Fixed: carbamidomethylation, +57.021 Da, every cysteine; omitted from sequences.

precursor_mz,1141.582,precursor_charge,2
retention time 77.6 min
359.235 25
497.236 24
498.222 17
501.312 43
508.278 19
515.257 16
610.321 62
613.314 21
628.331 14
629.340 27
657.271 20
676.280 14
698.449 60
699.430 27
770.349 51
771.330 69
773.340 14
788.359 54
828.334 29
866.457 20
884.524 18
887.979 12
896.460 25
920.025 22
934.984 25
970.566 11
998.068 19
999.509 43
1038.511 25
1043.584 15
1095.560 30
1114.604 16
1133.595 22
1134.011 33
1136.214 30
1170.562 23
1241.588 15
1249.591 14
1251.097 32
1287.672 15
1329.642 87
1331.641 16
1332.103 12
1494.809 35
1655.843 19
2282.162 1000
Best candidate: IEGNTICPLGDAASWPVAAAIR (fairly confident, 90%)
Molecular formula: C100H160N28O31S
Monoisotopic mass: 2281.1525 Da
Explained intensity: 67%
Backbone bonds with an ion: 8 of 21
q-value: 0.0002
Stretches of unproven order: I1-N4, T5-I6, P8-D11, S14-V17, A20-R22
Peaks accounted for:
y3 359.235
b5-H2O 497.236
b5-NH3 498.222
y5 501.312
b6-H2O 610.321
b6 628.331
b7-H2O 770.349
b7-NH3 771.330
b7 788.359
y18 2+ 934.984
y9 970.566
b10-NH3 1038.511
b11 1170.562
b12 1241.588
y15 1494.809
p 2282.162

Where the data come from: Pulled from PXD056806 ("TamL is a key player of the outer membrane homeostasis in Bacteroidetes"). The sample was obtained from Flavobacterium johnsoniae. The protease used was trypsin. The measurements were made on timsTOF Pro.